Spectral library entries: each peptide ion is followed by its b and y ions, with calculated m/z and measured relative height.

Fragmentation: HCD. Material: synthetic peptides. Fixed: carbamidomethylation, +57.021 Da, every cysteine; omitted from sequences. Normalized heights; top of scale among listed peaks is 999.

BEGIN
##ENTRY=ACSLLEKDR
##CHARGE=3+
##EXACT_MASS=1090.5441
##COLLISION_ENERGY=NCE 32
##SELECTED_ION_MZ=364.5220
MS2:
175.119 (444) [y1] 209.624 (14) [y3^2] 232.075 (70) [b2] 274.145 (16) [y4^2]
290.146 (149) [y2] 319.107 (25) [b3] 330.687 (230) [y5^2] 387.229 (107) [y6^2]
418.241 (438) [y3] 430.745 (132) [y7^2] 510.761 (84) [y8^2] 547.283 (791) [y4]
660.367 (999) [y5] 773.452 (272) [y6] 860.484 (134) [y7]
END

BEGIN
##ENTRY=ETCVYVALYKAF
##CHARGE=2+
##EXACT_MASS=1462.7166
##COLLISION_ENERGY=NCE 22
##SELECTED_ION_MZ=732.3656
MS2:
166.086 (355) [y1] 231.098 (136) [b2] 237.123 (627) [y2] 365.218 (621) [y3]
391.128 (286) [b3] 487.771 (11) [y8^2] 490.197 (315) [b4] 528.282 (652) [y4]
614.308 (113) [b10^2] 617.320 (210) [y10^2] 641.366 (479) [y5] 649.826 (421) [b11^2]
653.260 (230) [b5] 667.844 (32) [y11^2] 712.403 (999) [y6] 752.328 (274) [b6]
811.471 (579) [y7] 823.365 (187) [b7] 936.450 (251) [b8] 974.535 (874) [y8]
1073.603 (190) [y9] 1099.513 (283) [b9] 1227.608 (56) [b10] 1233.634 (146) [y10]
1298.645 (103) [b11]
END

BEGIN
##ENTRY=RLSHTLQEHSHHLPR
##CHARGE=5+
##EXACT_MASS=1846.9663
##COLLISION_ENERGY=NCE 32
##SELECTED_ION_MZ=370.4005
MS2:
175.119 (607) [y1] 193.132 (30) [y3^2] 247.645 (132) [b4^2] 261.661 (204) [y4^2]
270.192 (69) [b2] 272.172 (999) [y2] 298.169 (128) [b5^2] 354.711 (56) [b6^2]
357.224 (151) [b3] 373.706 (40) [y6^2] 385.256 (275) [y3] 418.741 (68) [b7^2]
442.236 (82) [y7^2] 483.262 (46) [b8^2] 494.283 (126) [b4] 506.757 (27) [y8^2]
522.315 (210) [y4] 551.791 (112) [b9^2] 595.331 (139) [b5] 659.374 (73) [y5]
708.415 (71) [b6] 746.406 (90) [y6] 965.516 (94) [b8]
END

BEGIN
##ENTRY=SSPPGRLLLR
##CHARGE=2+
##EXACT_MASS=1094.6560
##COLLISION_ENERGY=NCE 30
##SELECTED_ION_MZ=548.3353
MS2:
175.071 (112) [b2] 175.119 (678) [y1] 288.203 (25) [y2] 401.287 (24) [y3]
461.303 (999) [y8^2] 504.819 (93) [y9^2] 514.371 (52) [y4] 582.299 (23) [b6]
824.547 (60) [y7] 921.552 (474) [b9]
END

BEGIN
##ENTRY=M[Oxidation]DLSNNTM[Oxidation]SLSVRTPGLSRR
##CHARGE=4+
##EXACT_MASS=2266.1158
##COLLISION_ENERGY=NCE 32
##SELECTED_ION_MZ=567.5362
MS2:
175.119 (154) [y1] 263.070 (449) [b2] 376.154 (315) [b3] 463.186 (57) [b4]
492.609 (66) [y13^3] 526.291 (182) [y14^3] 564.305 (231) [y15^3] 564.833 (165) [y10^2]
602.320 (324) [y16^3] 621.375 (77) [y11^2] 631.330 (999) [y17^3] 664.891 (229) [y12^2]
669.025 (248) [y18^3] 707.367 (144) [y19^3] 738.409 (129) [y13^2] 788.933 (105) [y14^2]
END